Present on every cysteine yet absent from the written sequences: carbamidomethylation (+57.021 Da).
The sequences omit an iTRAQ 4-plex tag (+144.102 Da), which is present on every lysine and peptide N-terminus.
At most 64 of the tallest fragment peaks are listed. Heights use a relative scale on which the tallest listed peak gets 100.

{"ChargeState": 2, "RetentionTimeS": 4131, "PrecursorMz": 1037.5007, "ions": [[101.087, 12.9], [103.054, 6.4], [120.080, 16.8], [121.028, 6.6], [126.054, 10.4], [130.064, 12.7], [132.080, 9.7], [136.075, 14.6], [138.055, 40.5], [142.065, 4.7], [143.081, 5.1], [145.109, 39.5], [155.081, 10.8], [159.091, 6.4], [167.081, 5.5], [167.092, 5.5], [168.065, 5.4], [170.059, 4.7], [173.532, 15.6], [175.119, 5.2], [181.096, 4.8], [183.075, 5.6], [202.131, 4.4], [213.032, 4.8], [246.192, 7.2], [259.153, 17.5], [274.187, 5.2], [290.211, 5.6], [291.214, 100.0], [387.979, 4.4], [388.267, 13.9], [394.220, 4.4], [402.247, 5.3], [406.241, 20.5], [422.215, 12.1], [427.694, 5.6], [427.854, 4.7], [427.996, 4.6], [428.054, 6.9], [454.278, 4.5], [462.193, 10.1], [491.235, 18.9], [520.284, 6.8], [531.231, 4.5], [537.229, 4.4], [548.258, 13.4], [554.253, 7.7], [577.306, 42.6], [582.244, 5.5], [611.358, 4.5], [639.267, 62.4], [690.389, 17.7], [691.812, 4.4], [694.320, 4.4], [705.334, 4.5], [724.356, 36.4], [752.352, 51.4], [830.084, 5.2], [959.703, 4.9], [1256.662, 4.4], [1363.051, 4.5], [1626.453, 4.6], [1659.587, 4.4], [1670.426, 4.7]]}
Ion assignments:
| m/z | ion |
|---|---|
| 136.075 | immonium Y |
| 145.109 | tag ion |
| 155.081 | internal PG |
| 159.091 | immonium W |
| 259.153 | b1 |
| 274.187 | y1-NH3 |
| 291.214 | y1 |
| 394.220 | a2 |
| 406.241 | y2 |
| 422.215 | b2 |
| 520.284 | y3 |
| 554.253 | a3 |
| 577.306 | y4 |
| 582.244 | b3 |
| 639.267 | b4 |
| 690.389 | y5 |
| 724.356 | a5 |
| 752.352 | b5 |
Sequence: NYCGLPGEYWLGNDK
How sure: very strong
PTMs: only the fixed ones | Mass error: -0.0 ppm | Matched intensity: 57% | Bond coverage: 10 of 14 | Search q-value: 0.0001 | Organism: Homo sapiens | Measured neutral mass: 2072.987 Da

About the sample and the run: The sample derives from Homo sapiens. Recorded for this sample: material: brain vessel tissue; groups in itraq mix: control and three intracranial aneurysm subgroups (pooled). Digestion of the proteins employed trypsin. Which instrument and fragmentation? LTQ Orbitrap and HCD.